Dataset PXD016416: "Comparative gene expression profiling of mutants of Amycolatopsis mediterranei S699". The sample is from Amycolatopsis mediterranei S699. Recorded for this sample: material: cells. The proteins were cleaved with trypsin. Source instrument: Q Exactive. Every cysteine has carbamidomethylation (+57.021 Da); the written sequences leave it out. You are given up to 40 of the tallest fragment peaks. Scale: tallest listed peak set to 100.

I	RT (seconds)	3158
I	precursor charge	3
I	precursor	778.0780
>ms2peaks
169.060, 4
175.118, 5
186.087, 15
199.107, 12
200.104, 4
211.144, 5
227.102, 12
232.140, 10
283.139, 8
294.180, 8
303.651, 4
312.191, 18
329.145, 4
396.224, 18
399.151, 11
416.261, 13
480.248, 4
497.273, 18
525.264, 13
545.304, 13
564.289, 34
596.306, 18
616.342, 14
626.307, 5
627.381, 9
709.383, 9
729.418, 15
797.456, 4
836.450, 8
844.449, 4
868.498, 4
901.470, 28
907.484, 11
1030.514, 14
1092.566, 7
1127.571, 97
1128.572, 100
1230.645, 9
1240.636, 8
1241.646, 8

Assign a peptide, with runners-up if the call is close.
{"ANPLTPVAQEALPEGDLAEALGR": 0.99}

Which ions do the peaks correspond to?
b2-17 169.06, y1 175.12, b2 186.09, int TP 199.11, int AQ 200.10, int PL 211.14, int PE 227.10, y2 232.14, b3 283.14, int PLT-18 294.18, int PLT 312.19, int AQE 329.15, b4 396.22, int PEGD 399.15, y4 416.26, b5-17 480.25, b5 497.27, int PVAQE 525.26, y5 545.30, y11^2 564.29, int PVAQEA 596.31, y6 616.34, y7 729.42, y8 844.45, y9 901.47, y10 1030.51, b11 1092.57, y11 1127.57, y11 M+1 1128.57

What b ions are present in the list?
b2, b3, b4, b5 and b11.

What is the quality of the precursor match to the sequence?
A theoretical m/z of 778.0763 puts the error at +2.2 ppm.